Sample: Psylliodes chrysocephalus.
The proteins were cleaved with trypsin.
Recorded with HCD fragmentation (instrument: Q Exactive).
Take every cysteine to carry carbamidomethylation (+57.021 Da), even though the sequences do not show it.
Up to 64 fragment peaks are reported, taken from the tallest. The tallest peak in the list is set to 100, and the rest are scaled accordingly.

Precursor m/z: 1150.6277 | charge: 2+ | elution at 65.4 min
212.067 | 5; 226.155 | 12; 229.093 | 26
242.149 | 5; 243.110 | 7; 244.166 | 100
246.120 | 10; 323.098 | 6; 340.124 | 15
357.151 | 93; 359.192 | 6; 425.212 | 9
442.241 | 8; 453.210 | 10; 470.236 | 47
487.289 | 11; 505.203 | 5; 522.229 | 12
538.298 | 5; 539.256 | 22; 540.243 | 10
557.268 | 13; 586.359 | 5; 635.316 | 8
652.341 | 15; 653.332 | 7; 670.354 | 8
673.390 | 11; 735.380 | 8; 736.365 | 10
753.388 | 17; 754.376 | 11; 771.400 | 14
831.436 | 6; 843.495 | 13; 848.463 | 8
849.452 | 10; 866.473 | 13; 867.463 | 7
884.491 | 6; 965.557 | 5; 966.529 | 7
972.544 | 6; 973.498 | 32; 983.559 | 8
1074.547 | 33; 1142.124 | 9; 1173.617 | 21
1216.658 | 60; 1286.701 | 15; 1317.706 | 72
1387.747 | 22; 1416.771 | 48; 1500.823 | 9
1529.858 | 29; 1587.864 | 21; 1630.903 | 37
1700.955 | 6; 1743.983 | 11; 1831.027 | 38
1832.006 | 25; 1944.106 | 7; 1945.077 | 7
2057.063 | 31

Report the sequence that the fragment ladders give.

Given a precursor m/z of 1150.6277 and a charge of 2+, the neutral mass equals 2299.241 Da.

The y series is read from the C-terminus and starts from water plus a proton (19.018):
y2 244.166: +225.148 = a gap consistent with K + P
y3 359.192: +115.026 = D
y4 487.289: +128.097 = K
y5 586.359: +99.070 = V
y6 673.390: +87.031 = S
y8 843.495: +170.105 = a gap consistent with A + V, or G + L/I
y9 972.544: +129.049 = E
y11 1216.658: +244.114 = a gap consistent with F + P, or L/I + M
y12 1317.706: +101.048 = T
y13 1416.771: +99.065 = V
y14 1529.858: +113.087 = L/I
y15 1630.903: +101.045 = T
y16 1743.983: +113.080 = L/I
y17 1831.027: +87.044 = S
y18 1944.106: +113.079 = L/I
Subtracting the last y ion from MH+: 356.14 = an unassigned stretch

b series, N-terminal end first, starting from the mass of a proton (1.007):
b2 229.093: +228.086 = a gap consistent with M + P, or N + N
b3 357.151: +128.058 = Q
b4 470.236: +113.085 = L/I
b5 557.268: +87.032 = S
b6 670.354: +113.086 = L/I
b7 771.400: +101.046 = T
b8 884.491: +113.091 = L/I
b9 983.559: +99.068 = V

These steps get as far as [228.086]QLSLTLVT[244.114]E[170.105]SVKD[225.148], leaving the gaps open. Read L as L or I.

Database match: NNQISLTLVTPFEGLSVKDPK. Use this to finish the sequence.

228.086 Da is NN, whose residues add up to 228.086.
244.114 Da is PF, whose residues add up to 244.121.
170.105 Da is GL, whose residues add up to 170.106.
225.148 Da is PK, whose residues add up to 225.148.
Its calculated mass is 2299.242 Da, and the precursor gives 2299.241.

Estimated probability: 99%
Peaks accounted for: 244.166 -> y2 | 359.192 -> y3 | 487.289 -> y4 | 586.359 -> y5 | 673.390 -> y6 | 843.495 -> y8 | 972.544 -> y9 | 1216.658 -> y11 | 1317.706 -> y12 | 1416.771 -> y13 | 1529.858 -> y14 | 1630.903 -> y15 | 1743.983 -> y16 | 1831.027 -> y17 | 1944.106 -> y18 | 229.093 -> b2 | 357.151 -> b3 | 470.236 -> b4 | 557.268 -> b5 | 670.354 -> b6 | 771.400 -> b7 | 884.491 -> b8 | 983.559 -> b9 | 226.155 -> y2-H2O | 212.067 -> b2-NH3 | 340.124 -> b3-NH3 | 453.210 -> b4-NH3 | 539.256 -> b5-H2O | 540.243 -> b5-NH3 | 652.341 -> b6-H2O | 653.332 -> b6-NH3 | 753.388 -> b7-H2O | 754.376 -> b7-NH3 | 866.473 -> b8-H2O | 867.463 -> b8-NH3 | 966.529 -> b9-NH3 | 442.241 -> a4 | 1142.124 -> precursor-NH3²⁺ | 242.149 -> int. QI | 243.110 -> int. NQ